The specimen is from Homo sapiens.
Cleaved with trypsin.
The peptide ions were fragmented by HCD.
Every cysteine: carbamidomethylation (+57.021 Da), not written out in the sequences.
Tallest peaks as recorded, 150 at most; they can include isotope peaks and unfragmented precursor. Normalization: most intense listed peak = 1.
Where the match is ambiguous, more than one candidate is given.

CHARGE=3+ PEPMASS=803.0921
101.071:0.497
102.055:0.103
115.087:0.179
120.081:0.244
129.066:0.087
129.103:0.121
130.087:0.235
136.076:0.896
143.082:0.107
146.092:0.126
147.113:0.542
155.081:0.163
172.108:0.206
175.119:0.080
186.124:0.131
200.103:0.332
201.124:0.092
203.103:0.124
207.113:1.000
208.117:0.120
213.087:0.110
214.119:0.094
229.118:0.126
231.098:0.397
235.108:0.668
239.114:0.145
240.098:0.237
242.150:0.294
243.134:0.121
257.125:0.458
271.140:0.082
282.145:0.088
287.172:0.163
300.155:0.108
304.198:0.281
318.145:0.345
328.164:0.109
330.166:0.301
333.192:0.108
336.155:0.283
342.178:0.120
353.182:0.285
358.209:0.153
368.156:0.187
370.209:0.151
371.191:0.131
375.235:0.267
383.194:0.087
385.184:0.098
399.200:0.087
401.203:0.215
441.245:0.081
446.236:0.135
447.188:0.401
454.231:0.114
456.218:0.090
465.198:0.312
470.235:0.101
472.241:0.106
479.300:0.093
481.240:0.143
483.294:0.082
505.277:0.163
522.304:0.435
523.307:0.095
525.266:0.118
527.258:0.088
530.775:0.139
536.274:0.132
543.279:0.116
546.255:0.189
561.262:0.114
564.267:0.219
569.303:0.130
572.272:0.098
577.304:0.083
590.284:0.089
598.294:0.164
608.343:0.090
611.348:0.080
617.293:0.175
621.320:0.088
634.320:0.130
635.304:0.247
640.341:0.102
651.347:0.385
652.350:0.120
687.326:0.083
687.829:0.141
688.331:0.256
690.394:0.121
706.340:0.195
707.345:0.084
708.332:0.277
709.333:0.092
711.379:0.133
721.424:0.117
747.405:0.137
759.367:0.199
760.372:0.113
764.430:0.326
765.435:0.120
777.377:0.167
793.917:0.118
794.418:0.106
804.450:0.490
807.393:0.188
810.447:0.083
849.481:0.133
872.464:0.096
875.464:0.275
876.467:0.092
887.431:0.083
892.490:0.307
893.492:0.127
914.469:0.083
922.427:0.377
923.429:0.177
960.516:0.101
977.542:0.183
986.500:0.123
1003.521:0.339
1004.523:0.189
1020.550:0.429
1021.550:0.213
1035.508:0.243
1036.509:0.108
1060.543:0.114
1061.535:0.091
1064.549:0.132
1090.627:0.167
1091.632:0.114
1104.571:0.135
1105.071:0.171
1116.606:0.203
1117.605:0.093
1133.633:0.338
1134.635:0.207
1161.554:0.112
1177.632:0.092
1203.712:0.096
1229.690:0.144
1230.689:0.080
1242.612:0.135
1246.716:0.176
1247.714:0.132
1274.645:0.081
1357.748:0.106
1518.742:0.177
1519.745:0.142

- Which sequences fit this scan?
  AYTEVAAAQQQLLQQLEFAR[Deamidated]K, probability 0.99

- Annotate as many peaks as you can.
  y1 at 147.113 | y2 at 304.198 | y3 at 375.235 | y4 at 522.304 | y5 at 651.347 | y6 at 764.430 | y7 at 892.490 | y8 at 1020.550 | y9 at 1133.633 | y10 at 1246.716 | b2 at 235.108 | b3 at 336.155 | b4 at 465.198 | b5 at 564.267 | b6 at 635.304 | b7 at 706.340 | b8 at 777.377 | b11 at 1161.554 | b12 at 1274.645 | y1-18 at 129.103 | y1-17 at 130.087 | y2-17 at 287.172 | y3-17 at 358.209 | y4-17 at 505.277 | y5-17 at 634.320 | y6-17 at 747.405 | y7-17 at 875.464 | y8-17 at 1003.521 | y9-17 at 1116.606 | y10-17 at 1229.690 | y11-17 at 1357.748 | b3-18 at 318.145 | b4-18 at 447.188 | b5-18 at 546.255 | b6-18 at 617.293 | b7-18 at 688.331 | b8-18 at 759.367 | b9-18 at 887.431 | a2 at 207.113 | a5 at 536.274 | internal AA-28 at 115.087 | internal AA at 143.082 | internal AQ-28 at 172.108 | internal AQ at 200.103 | internal EV-28 at 201.124 | internal TE-28 at 203.103 | internal TE-18 at 213.087 | internal AAA at 214.119 | internal EV at 229.118 | internal TE at 231.098 | internal QL at 242.150 | internal LE at 243.134 | internal QQ at 257.125 | internal AAQ at 271.140 | internal EVA-18 at 282.145 | internal EVA at 300.155 | internal AQQ at 328.164 | internal TEV at 330.166 | internal AAAQ at 342.178 | internal QLE-18 at 353.182 | internal QQL at 370.209 | internal QLE at 371.191 | internal QQQ at 385.184 | internal AAQQ at 399.200 | internal TEVA at 401.203 | internal AQQQ at 456.218 | internal QQLL at 483.294 | Imm-Q at 101.071 | Imm-E at 102.055 | Imm-F at 120.081 | Imm-Y at 136.076 | a2+i at 208.117 | y4+i at 523.307 | y5+i at 652.350 | b7+i at 707.345 | b8-18+i at 760.372 | y6+i at 765.435 | y7-17+i at 876.467 | y7+i at 893.492 | y8-17+i at 1004.523 | y8+i at 1021.550 | y9-17+i at 1117.605 | y9+i at 1134.635 | y10-17+i at 1230.689 | y10+i at 1247.714

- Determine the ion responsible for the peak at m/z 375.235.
  The peak at m/z 375.235 is assigned to y3, which represents the last 3 residues (ARK), charge 1+.

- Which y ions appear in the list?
  y1, y2, y3, y4, y5, y6, y7, y8, y9 and y10.

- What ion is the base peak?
  The ion at m/z 207.113 is a2, corresponding to the first 2 residues (AY), charge 1+, minus CO.